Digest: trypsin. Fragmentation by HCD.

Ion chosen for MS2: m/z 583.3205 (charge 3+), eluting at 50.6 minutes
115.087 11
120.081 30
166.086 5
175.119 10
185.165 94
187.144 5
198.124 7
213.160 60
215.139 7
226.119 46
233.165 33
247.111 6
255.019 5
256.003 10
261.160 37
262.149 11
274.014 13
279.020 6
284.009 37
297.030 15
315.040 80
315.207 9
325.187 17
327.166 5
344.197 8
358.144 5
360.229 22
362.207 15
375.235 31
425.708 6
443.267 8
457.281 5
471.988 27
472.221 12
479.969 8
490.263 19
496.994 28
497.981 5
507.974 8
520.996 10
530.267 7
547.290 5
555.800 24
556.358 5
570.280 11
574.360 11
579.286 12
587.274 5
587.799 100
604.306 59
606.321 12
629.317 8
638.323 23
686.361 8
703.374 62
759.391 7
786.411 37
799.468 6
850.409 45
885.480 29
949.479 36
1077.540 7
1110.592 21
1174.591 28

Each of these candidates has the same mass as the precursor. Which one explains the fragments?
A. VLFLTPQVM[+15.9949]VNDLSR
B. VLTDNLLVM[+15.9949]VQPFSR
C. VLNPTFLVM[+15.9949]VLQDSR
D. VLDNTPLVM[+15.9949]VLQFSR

(A)

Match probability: 99%
Explained peaks: 175.119 (y1), 262.149 (y2), 375.235 (y3), 490.263 (y4), 604.306 (y5), 703.374 (y6), 850.409 (y7), 425.708 (y7²⁺), 949.479 (y8), 1077.540 (y9), 1174.591 (y10), 587.799 (y10²⁺), 638.323 (y11²⁺), 213.160 (b2), 360.229 (b3), 574.360 (b5), 799.468 (b7), 587.274 (y5-NH3), 786.411 (y7-CH4SO), 885.480 (y8-CH4SO), 530.267 (y9-H2O²⁺), 1110.592 (y10-CH4SO), 555.800 (y10-CH4SO²⁺), 579.286 (y10-NH3²⁺), 606.321 (y11-CH4SO²⁺), 629.317 (y11-H2O²⁺), 759.391 (y13-H2O²⁺), 185.165 (a2), 187.144 (internal LT-CO), 198.124 (internal PQ-CO), 215.139 (internal LT), 226.119 (internal PQ), 233.165 (internal LF-CO), 247.111 (internal VM[+15.9949]), 261.160 (internal LF), 325.187 (internal PQV), 327.166 (internal TPQ), 344.197 (internal FLT-H2O), 362.207 (internal FLT), 472.221 (internal PQVM[+15.9949]), 120.081 (immonium F)